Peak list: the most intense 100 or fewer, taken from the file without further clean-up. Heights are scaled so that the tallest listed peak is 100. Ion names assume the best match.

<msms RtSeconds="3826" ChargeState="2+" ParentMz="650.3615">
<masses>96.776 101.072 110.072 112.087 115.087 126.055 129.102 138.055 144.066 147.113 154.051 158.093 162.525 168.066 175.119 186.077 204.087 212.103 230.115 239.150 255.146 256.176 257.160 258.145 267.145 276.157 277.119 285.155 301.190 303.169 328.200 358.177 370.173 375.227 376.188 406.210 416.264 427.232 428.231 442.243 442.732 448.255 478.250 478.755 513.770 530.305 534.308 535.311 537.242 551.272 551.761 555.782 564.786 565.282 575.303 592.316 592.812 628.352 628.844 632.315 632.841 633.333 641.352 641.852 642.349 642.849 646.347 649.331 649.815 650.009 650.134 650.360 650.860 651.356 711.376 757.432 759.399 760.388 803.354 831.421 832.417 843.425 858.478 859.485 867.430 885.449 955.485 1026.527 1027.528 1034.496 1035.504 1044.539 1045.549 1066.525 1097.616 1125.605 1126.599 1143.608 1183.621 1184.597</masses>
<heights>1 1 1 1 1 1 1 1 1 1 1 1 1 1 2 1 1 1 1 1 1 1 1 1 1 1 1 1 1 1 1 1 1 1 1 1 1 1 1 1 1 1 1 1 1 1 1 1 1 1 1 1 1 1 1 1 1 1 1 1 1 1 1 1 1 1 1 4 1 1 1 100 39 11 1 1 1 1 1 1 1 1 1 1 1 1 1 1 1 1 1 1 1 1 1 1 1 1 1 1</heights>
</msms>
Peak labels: y1 +R at 175.119, y4 +AAV at 416.264, y5 +N at 530.305, y8 +GAV at 757.432, y9 +T at 858.478, y11 +GE at 1044.539, b2 +VR at 256.176, b4 +GE at 442.243, b9++ at 442.732, b10 +A at 955.485, b10++ at 478.250, b11 +A at 1026.527, b11++ at 513.770, b12 +V at 1125.605, y1-NH3 at 158.093, y2-NH3 at 257.160, y3-NH3 at 328.200, y12-NH3 at 1183.621, y12-NH3++ at 592.316, b2-NH3 at 239.150, b9-NH3 at 867.430, prec-H2O++ at 641.352, prec++ at 650.360, int. TGA-H2O at 212.103, int. TGA at 230.115, int. AVN at 285.155, imm R-NH3 at 112.087, b10++ isotope at 478.755, y12-NH3++ isotope at 592.812, prec-H2O++ isotope at 641.852, prec-H2O++ 2nd isotope at 642.349, prec-H2O++ 3rd isotope at 642.849, prec++ isotope at 650.860, prec++ 2nd isotope at 651.356, y9 isotope at 859.485, b11 isotope at 1027.528, y11 isotope at 1045.549, b12 isotope at 1126.599
Possible sequences: {"VRGETGAVNAAVR": 0.99}
Elemental formula: C53H94N20O18
Theoretical neutral mass: 1298.7055 Da
Backbone bonds with an ion: 8 of 12
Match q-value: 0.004
Peptide ends: one end was not made by the enzyme
Residues the ladder does not order: V1-R2, G3-E4, G6-V8

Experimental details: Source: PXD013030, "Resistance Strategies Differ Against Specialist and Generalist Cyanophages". Sample conditions: organism: Synechococcus; treatment: cyanophage infection. Proteins were subjected to digestion with trypsin. Fragmentation was carried out by HCD, with Q Exactive as the instrument.